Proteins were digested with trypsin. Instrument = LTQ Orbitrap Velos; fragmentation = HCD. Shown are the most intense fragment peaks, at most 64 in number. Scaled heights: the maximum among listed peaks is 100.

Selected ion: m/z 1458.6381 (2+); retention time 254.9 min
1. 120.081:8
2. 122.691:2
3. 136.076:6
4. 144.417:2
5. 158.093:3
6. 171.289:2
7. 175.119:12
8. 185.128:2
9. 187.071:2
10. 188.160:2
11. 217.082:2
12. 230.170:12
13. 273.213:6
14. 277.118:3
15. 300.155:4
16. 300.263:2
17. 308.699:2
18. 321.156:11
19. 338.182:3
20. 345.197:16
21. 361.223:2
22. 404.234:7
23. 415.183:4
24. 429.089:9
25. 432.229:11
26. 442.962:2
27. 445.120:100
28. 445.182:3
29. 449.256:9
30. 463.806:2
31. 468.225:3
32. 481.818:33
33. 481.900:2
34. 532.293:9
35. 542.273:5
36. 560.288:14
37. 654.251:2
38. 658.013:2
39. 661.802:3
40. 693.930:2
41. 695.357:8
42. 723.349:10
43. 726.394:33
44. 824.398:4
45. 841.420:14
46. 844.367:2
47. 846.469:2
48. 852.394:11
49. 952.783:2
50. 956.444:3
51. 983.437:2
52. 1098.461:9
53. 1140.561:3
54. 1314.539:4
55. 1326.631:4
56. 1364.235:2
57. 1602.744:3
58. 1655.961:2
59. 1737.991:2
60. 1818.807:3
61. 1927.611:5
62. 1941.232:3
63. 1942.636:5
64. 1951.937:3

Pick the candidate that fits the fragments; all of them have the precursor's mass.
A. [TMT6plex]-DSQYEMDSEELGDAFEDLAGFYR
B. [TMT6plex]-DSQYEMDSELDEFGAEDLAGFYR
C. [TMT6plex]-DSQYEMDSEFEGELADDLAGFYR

Answer: C
Per candidate, the matched b and y ions number 15 for A, 15 for B and 18 for C.

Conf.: very high
Peak annotations: 120.08: F immonium, 136.08: Y immonium, 158.09: y1-NH3, 175.12: y1, 185.13: int. LA, 187.07: int. EG, 217.08: int. SE, 230.17: intact tag, 277.12: int. EF, 300.16: int. GEL, 321.16: y2-NH3, 338.18: y2, 345.20: b1, 404.23: a2, 415.18: int. LADD, 432.23: b2, 468.23: y3-NH3, 532.29: a3, 542.27: y4, 560.29: b3, 695.36: a4, 723.35: b4, 726.39: y6, 824.40: y7-NH3, 841.42: y7, 852.39: b5, 956.44: y8, 983.44: b6, 1098.46: b7, 1140.56: y10, 1314.54: b9, 1326.63: y12, 1602.74: y14, 1818.81: y16